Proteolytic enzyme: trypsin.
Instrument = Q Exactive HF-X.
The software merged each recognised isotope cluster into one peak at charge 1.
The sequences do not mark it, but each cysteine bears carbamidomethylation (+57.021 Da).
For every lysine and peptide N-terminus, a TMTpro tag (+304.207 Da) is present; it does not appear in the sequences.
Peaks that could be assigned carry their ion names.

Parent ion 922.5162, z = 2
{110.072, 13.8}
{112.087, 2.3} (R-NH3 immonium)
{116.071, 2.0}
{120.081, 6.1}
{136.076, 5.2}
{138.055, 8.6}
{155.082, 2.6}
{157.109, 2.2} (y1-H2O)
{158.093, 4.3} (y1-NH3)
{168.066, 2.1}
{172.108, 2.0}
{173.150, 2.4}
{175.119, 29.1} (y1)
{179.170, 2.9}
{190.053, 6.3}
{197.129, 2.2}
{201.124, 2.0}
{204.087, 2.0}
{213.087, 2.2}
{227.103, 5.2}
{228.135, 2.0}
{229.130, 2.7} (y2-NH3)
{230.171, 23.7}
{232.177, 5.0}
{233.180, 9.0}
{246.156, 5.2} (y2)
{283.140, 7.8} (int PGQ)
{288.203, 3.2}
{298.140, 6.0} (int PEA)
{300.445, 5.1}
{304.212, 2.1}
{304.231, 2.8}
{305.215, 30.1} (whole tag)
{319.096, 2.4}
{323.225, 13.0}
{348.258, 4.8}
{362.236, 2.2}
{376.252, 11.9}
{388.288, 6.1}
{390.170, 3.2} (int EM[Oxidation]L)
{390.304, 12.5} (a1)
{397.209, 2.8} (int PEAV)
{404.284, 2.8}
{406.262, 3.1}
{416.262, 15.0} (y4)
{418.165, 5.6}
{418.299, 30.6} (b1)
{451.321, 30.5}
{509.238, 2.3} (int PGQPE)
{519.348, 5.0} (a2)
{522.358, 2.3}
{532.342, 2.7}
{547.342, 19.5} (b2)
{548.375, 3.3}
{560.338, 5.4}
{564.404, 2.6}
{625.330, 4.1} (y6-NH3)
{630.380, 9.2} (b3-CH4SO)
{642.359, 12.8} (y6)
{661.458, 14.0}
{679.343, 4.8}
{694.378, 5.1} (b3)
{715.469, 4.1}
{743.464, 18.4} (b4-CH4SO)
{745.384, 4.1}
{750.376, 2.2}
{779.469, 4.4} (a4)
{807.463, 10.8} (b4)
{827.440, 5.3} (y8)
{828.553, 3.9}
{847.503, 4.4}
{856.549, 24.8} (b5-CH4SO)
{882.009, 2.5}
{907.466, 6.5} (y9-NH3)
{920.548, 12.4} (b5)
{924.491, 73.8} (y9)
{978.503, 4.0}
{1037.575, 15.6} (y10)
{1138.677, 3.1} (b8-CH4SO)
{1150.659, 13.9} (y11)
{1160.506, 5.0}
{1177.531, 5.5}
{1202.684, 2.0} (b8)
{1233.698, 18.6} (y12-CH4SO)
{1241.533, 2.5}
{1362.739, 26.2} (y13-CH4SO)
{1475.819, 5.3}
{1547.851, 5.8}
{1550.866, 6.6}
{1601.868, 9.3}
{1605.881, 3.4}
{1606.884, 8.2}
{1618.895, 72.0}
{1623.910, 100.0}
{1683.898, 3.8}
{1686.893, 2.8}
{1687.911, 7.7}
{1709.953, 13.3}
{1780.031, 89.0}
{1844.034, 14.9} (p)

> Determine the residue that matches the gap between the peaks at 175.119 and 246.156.
Gap of 71.037 observed, consistent with residue mass 71.037 for alanine (A).

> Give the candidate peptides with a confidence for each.
1. LEM[Oxidation]LLPGQPEAVAR | confident